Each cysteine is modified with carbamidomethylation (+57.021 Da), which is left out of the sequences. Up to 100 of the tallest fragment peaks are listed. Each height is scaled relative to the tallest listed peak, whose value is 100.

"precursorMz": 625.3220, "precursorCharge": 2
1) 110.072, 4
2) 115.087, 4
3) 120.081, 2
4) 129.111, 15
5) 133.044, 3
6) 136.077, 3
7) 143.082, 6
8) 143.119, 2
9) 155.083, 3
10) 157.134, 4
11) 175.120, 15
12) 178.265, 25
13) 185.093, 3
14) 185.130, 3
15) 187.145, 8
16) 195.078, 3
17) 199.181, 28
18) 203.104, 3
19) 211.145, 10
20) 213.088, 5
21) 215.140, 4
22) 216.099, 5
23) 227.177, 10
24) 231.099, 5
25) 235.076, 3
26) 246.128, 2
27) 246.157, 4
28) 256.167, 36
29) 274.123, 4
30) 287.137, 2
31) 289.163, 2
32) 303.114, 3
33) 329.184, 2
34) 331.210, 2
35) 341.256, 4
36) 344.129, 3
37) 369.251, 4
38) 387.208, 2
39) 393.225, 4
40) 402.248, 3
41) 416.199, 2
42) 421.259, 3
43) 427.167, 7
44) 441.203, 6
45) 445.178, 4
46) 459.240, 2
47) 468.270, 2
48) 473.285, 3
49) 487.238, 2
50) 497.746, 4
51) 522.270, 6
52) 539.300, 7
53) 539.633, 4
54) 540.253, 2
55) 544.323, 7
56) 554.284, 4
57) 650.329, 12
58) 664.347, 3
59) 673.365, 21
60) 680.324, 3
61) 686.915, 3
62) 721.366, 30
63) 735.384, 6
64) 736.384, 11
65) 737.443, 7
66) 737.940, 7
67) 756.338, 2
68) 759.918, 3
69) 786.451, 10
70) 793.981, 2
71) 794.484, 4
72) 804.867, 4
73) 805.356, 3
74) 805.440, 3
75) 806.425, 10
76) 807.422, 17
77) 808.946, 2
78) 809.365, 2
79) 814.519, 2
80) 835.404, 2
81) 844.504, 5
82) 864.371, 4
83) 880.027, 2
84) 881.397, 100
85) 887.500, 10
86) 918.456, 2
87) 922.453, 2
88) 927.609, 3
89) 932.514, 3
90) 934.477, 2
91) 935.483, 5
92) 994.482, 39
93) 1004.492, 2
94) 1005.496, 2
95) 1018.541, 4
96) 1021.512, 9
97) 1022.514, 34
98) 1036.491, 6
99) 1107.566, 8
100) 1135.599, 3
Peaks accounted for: 175.12 -> y1 +R, 246.16 -> y2 +A, 393.23 -> y3 +F, 522.27 -> y4 +E, 650.33 -> y5 +Q, 721.37 -> y6 +A, 881.40 -> y7 +C, 441.20 -> y7²⁺, 994.48 -> y8 +I, 497.75 -> y8²⁺, 1107.57 -> y9 +L, 554.28 -> y9²⁺, 143.08 -> b2 +AA, 256.17 -> b3 +L, 369.25 -> b4 +I, 1004.49 -> b9, 864.37 -> y7-NH3, 115.09 -> a2, 341.26 -> a4, 387.21 -> internal LIC, 120.08 -> immonium F, 133.04 -> immonium C(cam), 1005.50 -> b9 M+1
Rank 1: AALICAQEFAR, probability 99%
Molecular formula: C54H88N16O16S; Theoretical neutral mass: 1248.6285 Da; Measured neutral mass: 1248.629 Da; Order not shown by the fragments: none

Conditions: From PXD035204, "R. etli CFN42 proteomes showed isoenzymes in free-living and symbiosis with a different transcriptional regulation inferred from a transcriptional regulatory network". Sample: Rhizobium etli CFN 42. The sample: strain: CFN42; material: bacteroids from root nodules; setting: symbiosis with Phaseolus vulgaris; time: 18 days post-inoculation. The digesting enzyme was trypsin. Setup: LTQ, HCD.